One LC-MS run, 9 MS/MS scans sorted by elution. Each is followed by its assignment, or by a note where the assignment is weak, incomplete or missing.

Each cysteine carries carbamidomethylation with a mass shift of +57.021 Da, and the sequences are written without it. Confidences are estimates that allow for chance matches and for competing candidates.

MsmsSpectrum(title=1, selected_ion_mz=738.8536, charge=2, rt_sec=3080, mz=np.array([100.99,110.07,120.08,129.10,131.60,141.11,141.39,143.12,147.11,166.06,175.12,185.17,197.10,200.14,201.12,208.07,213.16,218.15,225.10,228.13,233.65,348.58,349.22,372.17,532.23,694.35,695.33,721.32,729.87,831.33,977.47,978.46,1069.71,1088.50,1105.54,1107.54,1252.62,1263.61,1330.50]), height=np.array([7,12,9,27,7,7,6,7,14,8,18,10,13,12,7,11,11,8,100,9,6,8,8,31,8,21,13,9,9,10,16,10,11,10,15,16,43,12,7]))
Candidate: SHFQSDEIDSLAK (confident)
Modified residues: none
Matched intensity: 60%
Peak annotations: 110.07 immonium H, 120.08 immonium F, 129.10 y1-H2O+, 147.11 y1+, 197.10 a2+, 200.14 y2-H2O+, 201.12 y2-NH3+, 218.15 y2+, 225.10 b2+, 372.17 b3+, 695.33 y12++, 831.33 b7+, 977.47 y9+, 1088.50 y10-NH3+, 1105.54 y10+, 1252.62 y11+

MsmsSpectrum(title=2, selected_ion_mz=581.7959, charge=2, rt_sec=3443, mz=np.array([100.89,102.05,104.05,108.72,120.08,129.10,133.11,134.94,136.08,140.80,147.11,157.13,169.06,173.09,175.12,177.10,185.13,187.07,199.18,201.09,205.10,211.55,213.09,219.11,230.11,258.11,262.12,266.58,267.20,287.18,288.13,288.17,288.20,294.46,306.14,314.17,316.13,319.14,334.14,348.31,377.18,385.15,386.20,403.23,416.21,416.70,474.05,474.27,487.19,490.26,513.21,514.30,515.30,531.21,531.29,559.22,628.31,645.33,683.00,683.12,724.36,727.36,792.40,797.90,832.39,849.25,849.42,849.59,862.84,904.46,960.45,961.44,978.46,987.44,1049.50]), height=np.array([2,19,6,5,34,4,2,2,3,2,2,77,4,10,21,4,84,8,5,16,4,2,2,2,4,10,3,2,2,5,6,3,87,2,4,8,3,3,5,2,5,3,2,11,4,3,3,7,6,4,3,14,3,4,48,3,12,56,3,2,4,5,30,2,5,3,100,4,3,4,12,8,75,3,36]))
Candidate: LAEGFNGADLR (confident)
Modified residues: none
Matched intensity: 84%
Peak annotations: 102.05 immonium E, 120.08 immonium F, 157.13 a2+, 169.06 internal-EG-H2O, 173.09 internal-AE-CO, 175.12 y1+, 177.10 internal-GF-CO, 185.13 b2+, 187.07 internal-EG, 201.09 internal-AE, 205.10 internal-GF, 258.11 internal-AEG, 262.12 internal-FN, 288.20 y2+, 314.17 b3+, 316.13 internal-EGF-H2O, 319.14 internal-GFN, 334.14 internal-EGF, 386.20 y3-NH3+, 403.23 y3+, 416.70 y8-NH3++, 474.27 y4+, 531.29 y5+, 628.31 y6-NH3+, 645.33 y6+, 792.40 y7+, 832.39 y8-NH3+, 849.42 y8+, 960.45 y9-H2O+, 961.44 y9-NH3+, 978.46 y9+, 1049.50 y10+

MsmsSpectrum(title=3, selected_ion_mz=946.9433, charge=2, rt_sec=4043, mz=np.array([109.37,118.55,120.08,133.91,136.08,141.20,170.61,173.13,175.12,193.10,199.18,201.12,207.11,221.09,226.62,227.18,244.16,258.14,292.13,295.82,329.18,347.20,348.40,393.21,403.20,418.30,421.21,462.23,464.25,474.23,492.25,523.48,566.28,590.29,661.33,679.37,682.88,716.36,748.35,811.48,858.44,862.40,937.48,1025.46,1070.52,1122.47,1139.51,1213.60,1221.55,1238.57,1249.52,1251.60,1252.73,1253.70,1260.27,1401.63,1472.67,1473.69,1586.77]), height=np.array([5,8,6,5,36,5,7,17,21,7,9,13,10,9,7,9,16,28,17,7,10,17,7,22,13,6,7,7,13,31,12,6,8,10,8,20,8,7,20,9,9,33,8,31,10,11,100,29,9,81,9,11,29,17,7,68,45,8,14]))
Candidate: SLGYAYVNYNSAQDATR (confident)
Modified residues: none
Matched intensity: 68%
Peak annotations: 136.08 immonium Y, 173.13 a2+, 175.12 y1+, 193.10 internal-GY-CO, 201.12 b2+, 221.09 internal-GY, 258.14 b3+, 292.13 internal-GYA, 347.20 y3+, 393.21 a4+, 403.20 b4-H2O+, 421.21 b4+, 462.23 y4+, 464.25 a5+, 474.23 b5-H2O+, 492.25 b5+, 590.29 y5+, 661.33 y6+, 748.35 y7+, 862.40 y8+, 1025.46 y9+, 1122.47 y10-NH3+, 1139.51 y10+, 1221.55 y11-NH3+, 1238.57 y11+, 1401.63 y12+, 1472.67 y13+

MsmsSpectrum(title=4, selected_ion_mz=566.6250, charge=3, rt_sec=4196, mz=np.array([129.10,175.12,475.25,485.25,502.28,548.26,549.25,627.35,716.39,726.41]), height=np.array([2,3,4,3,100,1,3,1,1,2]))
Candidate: EMVILGTQYAGEMKK (possible)
Peak annotations: 129.10 y1-H2O+, 548.26 y10-NH3++

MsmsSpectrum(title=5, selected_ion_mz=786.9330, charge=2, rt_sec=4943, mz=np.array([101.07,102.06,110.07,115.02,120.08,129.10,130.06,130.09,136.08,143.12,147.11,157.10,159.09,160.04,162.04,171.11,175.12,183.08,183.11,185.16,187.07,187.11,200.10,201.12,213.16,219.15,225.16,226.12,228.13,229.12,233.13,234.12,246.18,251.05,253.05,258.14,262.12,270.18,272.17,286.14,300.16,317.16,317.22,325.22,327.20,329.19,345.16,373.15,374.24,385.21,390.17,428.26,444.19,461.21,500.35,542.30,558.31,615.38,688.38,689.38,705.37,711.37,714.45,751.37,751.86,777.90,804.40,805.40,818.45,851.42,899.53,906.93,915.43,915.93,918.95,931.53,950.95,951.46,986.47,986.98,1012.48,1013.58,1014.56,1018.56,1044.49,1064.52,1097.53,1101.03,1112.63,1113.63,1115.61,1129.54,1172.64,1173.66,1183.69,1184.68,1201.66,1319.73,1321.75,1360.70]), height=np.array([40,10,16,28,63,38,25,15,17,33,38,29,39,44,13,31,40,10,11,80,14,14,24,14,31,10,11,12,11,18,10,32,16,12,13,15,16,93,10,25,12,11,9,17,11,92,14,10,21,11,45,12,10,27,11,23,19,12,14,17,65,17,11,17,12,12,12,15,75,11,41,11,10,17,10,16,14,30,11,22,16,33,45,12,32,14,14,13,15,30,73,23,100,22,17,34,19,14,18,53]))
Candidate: VIGMGPSIIYNVPGR (confident)
Modified residues: none
Matched intensity: 33%
Peak annotations: 136.08 immonium Y, 175.12 y1+, 185.16 a2+, 213.16 b2+, 270.18 b3+, 329.19 y3+, 373.15 internal-MGPS, 428.26 y4+, 542.30 y5+, 558.31 y10++, 705.37 y6+, 818.45 y7+, 931.53 y8+, 1018.56 y9+, 1115.61 y10+, 1172.64 y11+, 1360.70 y13+
Looks chimeric with: VGLDAAEAQHLM[Oxidation]EGLDWQGAVK [z=3] - 147.11 y1+, 157.10 b2+, 246.18 y2+, 317.22 y3+, 374.24 y4+, 385.21 b4+, 688.38 y6+

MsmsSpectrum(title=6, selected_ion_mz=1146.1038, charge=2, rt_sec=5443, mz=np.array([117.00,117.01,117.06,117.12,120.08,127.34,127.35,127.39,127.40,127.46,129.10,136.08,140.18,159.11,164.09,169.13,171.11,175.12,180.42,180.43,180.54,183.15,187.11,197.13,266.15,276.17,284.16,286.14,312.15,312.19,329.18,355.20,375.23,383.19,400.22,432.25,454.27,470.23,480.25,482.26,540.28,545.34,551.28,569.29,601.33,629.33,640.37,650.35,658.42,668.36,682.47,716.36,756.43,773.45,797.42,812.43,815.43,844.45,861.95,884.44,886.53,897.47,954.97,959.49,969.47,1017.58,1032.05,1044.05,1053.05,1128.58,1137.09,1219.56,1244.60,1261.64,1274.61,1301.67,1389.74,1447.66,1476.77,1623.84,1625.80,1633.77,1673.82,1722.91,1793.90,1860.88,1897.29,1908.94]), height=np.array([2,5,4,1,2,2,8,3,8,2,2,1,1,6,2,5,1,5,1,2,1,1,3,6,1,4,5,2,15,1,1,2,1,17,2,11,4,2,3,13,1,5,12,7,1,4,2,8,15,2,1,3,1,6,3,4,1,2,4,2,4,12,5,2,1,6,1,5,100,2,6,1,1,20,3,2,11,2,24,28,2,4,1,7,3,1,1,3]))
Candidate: SVPVDAVFSKDEMIDIIGVTR (confident)
Modified residues: none
Matched intensity: 80%
Peak annotations: 120.08 immonium F, 159.11 a2+, 169.13 internal-VP-CO, 171.11 internal-AV, 175.12 y1+, 187.11 b2+, 197.13 internal-VP, 266.15 b3-H2O+, 276.17 y2+, 284.16 b3+, 286.14 internal-VDA, 312.15 internal-PVD, 375.23 y3+, 383.19 internal-PVDA, 432.25 y4+, 480.25 b5-H2O+, 482.26 internal-PVDAV, 545.34 y5+, 551.28 b6-H2O+, 569.29 b6+, 640.37 a7+, 650.35 b7-H2O+, 658.42 y6+, 668.36 b7+, 756.43 y7-NH3+, 773.45 y7+, 797.42 b8-H2O+, 812.43 y14++, 815.43 b8+, 861.95 y15++, 884.44 b9-H2O+, 886.53 y8+, 897.47 y16++, 1017.58 y9+, 1044.05 y19-H2O++, 1053.05 y19++, 1137.09 prec-H2O++, 1244.60 y11-NH3+, 1261.64 y11+, 1389.74 y12+, 1476.77 y13+, 1623.84 y14+, 1633.77 b15+, 1722.91 y15+

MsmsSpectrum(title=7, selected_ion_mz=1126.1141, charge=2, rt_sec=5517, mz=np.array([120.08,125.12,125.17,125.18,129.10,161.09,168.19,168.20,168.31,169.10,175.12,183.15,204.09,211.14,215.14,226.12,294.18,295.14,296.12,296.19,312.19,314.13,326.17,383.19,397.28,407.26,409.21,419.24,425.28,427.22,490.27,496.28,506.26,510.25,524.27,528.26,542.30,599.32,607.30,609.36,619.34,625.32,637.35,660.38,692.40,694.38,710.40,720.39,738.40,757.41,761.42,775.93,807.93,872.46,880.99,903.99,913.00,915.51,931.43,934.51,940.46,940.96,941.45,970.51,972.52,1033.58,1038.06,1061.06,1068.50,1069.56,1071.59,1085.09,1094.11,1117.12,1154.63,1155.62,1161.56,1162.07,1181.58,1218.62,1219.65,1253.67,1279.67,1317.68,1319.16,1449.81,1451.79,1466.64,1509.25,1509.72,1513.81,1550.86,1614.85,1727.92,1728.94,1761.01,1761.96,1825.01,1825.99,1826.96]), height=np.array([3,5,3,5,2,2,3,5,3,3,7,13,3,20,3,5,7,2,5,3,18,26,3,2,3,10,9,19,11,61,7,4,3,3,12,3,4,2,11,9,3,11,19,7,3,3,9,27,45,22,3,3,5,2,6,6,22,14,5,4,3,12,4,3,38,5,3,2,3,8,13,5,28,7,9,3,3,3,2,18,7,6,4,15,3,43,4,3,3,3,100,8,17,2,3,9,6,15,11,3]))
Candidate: LPTDPLTPVVM[Oxidation]VGPGTGLAPFR (confident)
Modified residues: oxidation on M11
Matched intensity: 78%
Peak annotations: 120.08 immonium F, 169.10 internal-AP, 175.12 y1+, 183.15 a2+, 211.14 b2+, 215.14 internal-LT, 294.18 b3-H2O+, 296.12 internal-PTD-H2O, 296.19 internal-PVV, 312.19 b3+, 314.13 internal-PTD, 326.17 internal-DPL, 409.21 b4-H2O+, 419.24 y3+, 427.22 b4+, 490.27 y4+, 496.28 a5+, 506.26 b5-H2O+, 524.27 b5+, 542.30 internal-PVVM[Oxidation]V, 599.32 internal-PVVM[Oxidation]VG, 609.36 a6+, 619.34 b6-H2O+, 625.32 internal-PTDPLT, 637.35 b6+, 660.38 y6+, 710.40 a7+, 720.39 b7-H2O+, 738.40 b7+, 757.41 y15++, 761.42 y7+, 775.93 y16-CH4SO++, 807.93 y16++, 903.99 y18-H2O++, 913.00 y18++, 915.51 y9+, 970.51 y19++, 972.52 y10+, 1033.58 b10+, 1061.06 y21-NH3++, 1069.56 y21++, 1071.59 y11+, 1094.11 prec-CH4SO++, 1154.63 y12-CH4SO+, 1218.62 y12+, 1317.68 y13+, 1449.81 y15-CH4SO+, 1513.81 y15+, 1550.86 y16-CH4SO+, 1614.85 y16+, 1761.01 y18-CH4SO+, 1825.01 y18+

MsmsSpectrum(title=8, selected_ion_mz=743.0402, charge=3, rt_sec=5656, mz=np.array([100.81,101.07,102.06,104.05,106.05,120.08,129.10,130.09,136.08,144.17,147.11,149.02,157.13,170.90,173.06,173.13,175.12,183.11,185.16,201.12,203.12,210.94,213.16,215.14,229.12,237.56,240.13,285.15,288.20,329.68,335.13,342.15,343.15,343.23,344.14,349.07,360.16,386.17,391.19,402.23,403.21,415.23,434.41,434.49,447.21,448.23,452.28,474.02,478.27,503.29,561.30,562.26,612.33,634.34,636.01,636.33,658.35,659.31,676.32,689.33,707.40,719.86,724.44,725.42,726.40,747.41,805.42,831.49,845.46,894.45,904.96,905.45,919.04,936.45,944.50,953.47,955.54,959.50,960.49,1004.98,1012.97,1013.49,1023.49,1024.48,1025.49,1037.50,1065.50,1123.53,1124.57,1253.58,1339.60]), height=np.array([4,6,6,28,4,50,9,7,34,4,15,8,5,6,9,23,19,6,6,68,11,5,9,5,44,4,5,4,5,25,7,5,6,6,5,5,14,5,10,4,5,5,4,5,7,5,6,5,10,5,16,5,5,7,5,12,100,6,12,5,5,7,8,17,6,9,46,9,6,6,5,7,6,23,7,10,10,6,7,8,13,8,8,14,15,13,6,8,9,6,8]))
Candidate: DLYGNIVLSGGTTMFPGISER (probable)
Modified residues: none
Matched intensity: 51%
Peak annotations: 102.06 immonium E, 104.05 immonium M, 120.08 immonium F, 136.08 immonium Y, 175.12 y1+, 185.16 internal-IV-CO, 201.12 a2+, 213.16 internal-IV, 229.12 b2+, 285.15 internal-GNI, 329.68 y6++, 335.13 internal-YGN, 391.19 y3+, 403.21 y7++, 415.23 internal-FPGI, 561.30 y5+, 658.35 y6+, 676.32 b6+, 805.42 y7+, 936.45 y8+, 1037.50 y9+, 1339.60 y13+

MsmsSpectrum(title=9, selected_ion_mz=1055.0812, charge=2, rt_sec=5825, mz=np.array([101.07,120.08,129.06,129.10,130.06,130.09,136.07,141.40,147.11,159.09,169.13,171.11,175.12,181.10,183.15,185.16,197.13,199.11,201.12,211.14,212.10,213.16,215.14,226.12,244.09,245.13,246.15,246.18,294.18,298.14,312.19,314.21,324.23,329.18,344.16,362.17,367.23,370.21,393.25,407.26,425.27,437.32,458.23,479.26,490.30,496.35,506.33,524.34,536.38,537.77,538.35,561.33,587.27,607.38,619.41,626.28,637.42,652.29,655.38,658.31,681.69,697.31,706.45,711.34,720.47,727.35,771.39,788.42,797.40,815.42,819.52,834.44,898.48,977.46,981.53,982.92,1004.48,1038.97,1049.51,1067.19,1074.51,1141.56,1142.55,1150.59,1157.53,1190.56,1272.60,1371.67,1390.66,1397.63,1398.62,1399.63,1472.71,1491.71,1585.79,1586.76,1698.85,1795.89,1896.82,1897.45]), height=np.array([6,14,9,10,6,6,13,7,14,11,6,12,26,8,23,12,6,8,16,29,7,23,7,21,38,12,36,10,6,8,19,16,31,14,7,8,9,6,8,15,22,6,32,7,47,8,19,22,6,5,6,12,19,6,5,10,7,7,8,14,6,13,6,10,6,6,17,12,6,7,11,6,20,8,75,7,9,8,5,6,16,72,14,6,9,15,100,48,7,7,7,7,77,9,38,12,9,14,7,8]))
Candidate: LVTPILTVMCPILAEPDAR (confident)
Modified residues: only the fixed ones
Matched intensity: 59%
Peak annotations: 171.11 internal-TP-CO, 175.12 y1+, 181.10 internal-TP-H2O, 183.15 internal-PI-CO, 185.16 a2+, 197.13 internal-LT-H2O, 199.11 internal-TP, 201.12 internal-VT, 211.14 internal-PI, 213.16 b2+, 215.14 internal-LT, 246.15 y2+, 294.18 internal-TPI-H2O, 298.14 internal-AEP, 312.19 internal-TPI, 314.21 b3+, 324.23 internal-PIL, 344.16 y3-NH3+, 393.25 b4-H2O+, 425.27 internal-TPIL, 458.23 y4+, 496.35 a5+, 506.33 b5-H2O+, 524.34 b5+, 587.27 y5+, 619.41 b6-H2O+, 637.42 b6+, 655.38 internal-PILTVM, 658.31 y6+, 720.47 b7-H2O+, 771.39 y7+, 819.52 b8-H2O+, 981.53 y9+, 1141.56 y10+, 1272.60 y11+, 1371.67 y12+, 1472.71 y13+, 1585.79 y14+

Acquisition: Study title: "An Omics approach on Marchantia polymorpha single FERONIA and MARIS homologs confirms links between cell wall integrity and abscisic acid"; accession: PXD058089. Organism of origin: Marchantia polymorpha. The digesting enzyme was trypsin. Acquired on Q Exactive Plus with HCD.